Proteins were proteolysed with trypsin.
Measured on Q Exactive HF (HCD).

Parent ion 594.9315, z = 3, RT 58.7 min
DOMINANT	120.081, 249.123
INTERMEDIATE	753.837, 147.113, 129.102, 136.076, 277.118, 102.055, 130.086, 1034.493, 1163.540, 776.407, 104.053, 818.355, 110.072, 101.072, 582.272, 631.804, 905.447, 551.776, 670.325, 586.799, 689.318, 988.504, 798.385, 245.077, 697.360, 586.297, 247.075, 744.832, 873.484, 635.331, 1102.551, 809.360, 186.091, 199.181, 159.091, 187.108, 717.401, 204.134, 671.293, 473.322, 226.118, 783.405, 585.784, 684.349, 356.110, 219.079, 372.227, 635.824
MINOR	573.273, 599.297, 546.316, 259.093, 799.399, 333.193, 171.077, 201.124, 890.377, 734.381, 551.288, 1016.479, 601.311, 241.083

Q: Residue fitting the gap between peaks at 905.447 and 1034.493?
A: Gap 129.046: glutamate (E), residue mass 129.043.

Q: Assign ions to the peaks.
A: 147.113: y1; 204.134: y2; 546.316: y4; 776.407: y6; 905.447: y7; 1034.493: y8; 1163.540: y9; 582.272: y9(2+); 631.804: y10(2+); 689.318: y11(2+); 753.837: y12(2+); 818.355: y13(2+); 277.118: b2; 129.102: y1-18; 130.086: y1-17; 187.108: y2-17; 1016.479: y8-18; 744.832: y12-18(2+); 809.360: y13-18(2+); 249.123: a2; 241.083: int. EE-18; 245.077: int. ED; 259.093: int. EE; 102.055: immonium E; 120.081: immonium F; 159.091: immonium W

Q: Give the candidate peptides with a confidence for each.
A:
1. FEEDVEEETERWGK, 0.99

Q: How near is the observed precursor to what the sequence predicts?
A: With a calculated m/z of 594.9321, the error comes to -1.0 ppm.

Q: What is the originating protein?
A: Anion exchange protein 3 (Slc4a3, P16283), residues 346 to 359; it is shared, with other genes numbering 1.

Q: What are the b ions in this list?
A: b2.